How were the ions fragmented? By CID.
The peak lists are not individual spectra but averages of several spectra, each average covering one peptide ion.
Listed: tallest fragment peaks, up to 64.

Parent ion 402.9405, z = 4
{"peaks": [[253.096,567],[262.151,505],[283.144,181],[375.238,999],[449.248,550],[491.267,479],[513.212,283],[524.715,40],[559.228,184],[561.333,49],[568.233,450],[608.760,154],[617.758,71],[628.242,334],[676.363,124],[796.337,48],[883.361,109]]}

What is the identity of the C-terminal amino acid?
Residue: arginine (R).

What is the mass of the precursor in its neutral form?
The neutral mass is 1607.733 Da, from (m/z − 1.00728) × 4.

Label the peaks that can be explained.
262.151 -> y2 +SR; 375.238 -> y3 +L; 561.333 -> y5 +SV; 676.363 -> y6 +D; 491.267 -> y9++ +PAH; 253.096 -> b2 +DH; 513.212 -> b4 +PY; 628.242 -> b5 +D; 796.337 -> b7 +PA; 524.715 -> b9++ +HD; 568.233 -> b10++ +S; 617.758 -> b11++ +V; 559.228 -> b10-H2O++; 608.760 -> b11-H2O++

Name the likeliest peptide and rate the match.
1. DHPYDPAHDSVLSR	0.99

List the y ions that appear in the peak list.
y2, y3, y5, y6 and y9.